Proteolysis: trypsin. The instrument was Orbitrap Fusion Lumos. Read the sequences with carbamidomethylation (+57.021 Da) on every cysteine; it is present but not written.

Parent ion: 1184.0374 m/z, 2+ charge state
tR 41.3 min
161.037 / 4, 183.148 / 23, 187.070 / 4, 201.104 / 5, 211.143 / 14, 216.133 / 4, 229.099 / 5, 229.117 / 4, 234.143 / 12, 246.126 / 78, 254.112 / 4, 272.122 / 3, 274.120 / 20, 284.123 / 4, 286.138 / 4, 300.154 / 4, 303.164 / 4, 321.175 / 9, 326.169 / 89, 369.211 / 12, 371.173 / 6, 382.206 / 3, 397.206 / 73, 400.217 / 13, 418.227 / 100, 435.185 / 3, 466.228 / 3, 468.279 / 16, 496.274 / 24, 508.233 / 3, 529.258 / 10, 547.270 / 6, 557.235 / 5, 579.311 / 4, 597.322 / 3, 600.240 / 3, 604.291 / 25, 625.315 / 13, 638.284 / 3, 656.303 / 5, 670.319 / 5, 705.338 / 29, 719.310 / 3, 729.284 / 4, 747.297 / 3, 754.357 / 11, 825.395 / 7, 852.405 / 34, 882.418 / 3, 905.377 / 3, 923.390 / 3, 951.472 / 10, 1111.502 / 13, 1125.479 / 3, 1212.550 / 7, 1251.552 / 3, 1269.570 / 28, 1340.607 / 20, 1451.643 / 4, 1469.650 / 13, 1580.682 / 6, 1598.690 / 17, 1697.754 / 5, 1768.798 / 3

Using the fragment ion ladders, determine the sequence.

The 2+ precursor at m/z 1184.0374 corresponds to a neutral mass of 2366.060 Da.

Series: y; read from: C-terminus; start: water plus a proton (19.018):
y2 234.143: +215.125 = a gap consistent with K + S
y3 321.175: +87.032 = S
y4 418.227: +97.052 = P
y5 547.270: +129.043 = E
y6 604.291: +57.021 = G
y7 705.338: +101.047 = T
y8 852.405: +147.067 = F
y9 951.472: +99.067 = V
y10 1111.502: +160.030 = C(+57.02)
y11 1212.550: +101.048 = T
y12 1269.570: +57.020 = G
y13 1340.607: +71.037 = A
y14 1469.650: +129.043 = E
y15 1598.690: +129.040 = E
y16 1697.754: +99.064 = V
y17 1768.798: +71.044 = A
Difference between MH+ and the last y ion: 598.27 = a gap, left open

From a start of one proton (1.007), the b ions read from the N-terminal end:
b2 274.120: +273.113 = a gap consistent with C(+57.02) + L/I, or S + W
b3 371.173: +97.053 = P
b(n) 670.319: +299.146 = a gap consistent with L/I + W

From b 371.173, y 1768.798 and the neutral mass: 228.10 = a gap consistent with D + L/I, or E + V, or M + P, or N + N

Reading, N- to C-terminus: (273.113 Da)P(228.10 Da)AVEEAGTCVFTGEPS(215.125 Da) (unresolved stretches are given as masses).

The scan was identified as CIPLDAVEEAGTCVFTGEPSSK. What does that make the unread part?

C[Carbamidomethyl]I weighs 273.115, for the gap of 273.113.
LD weighs 228.111, for the gap of 228.10.
SK weighs 215.127, for the gap of 215.125.
The whole peptide comes to 2366.077 Da, against 2366.060 measured.

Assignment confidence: 99%
Fragment assignments: int IP-CO (183.148); int DA (187.070); int IP (211.143); y2-H2O (216.133); int LD (229.117); y2 (234.143); a2 (246.126); int PSS-H2O (254.112); int PSS (272.122); b2 (274.120); int GEP (284.123); int DAV (286.138); int LDA (300.154); y3-H2O (303.164); y3 (321.175); int PLD (326.169); b3 (371.173); int PLDA (397.206); y4-H2O (400.217); y4 (418.227); int FTGE (435.185); int PLDAV (496.274); y5-H2O (529.258); y5 (547.270); y6 (604.291); int PLDAVE (625.315); b6 (670.319); y7 (705.338); y8 (852.405); y9 (951.472); y10 (1111.502); y11 (1212.550); y12-H2O (1251.552); y12 (1269.570); y13 (1340.607); y14-H2O (1451.643); y14 (1469.650); y15-H2O (1580.682); y15 (1598.690); y16 (1697.754); y17 (1768.798)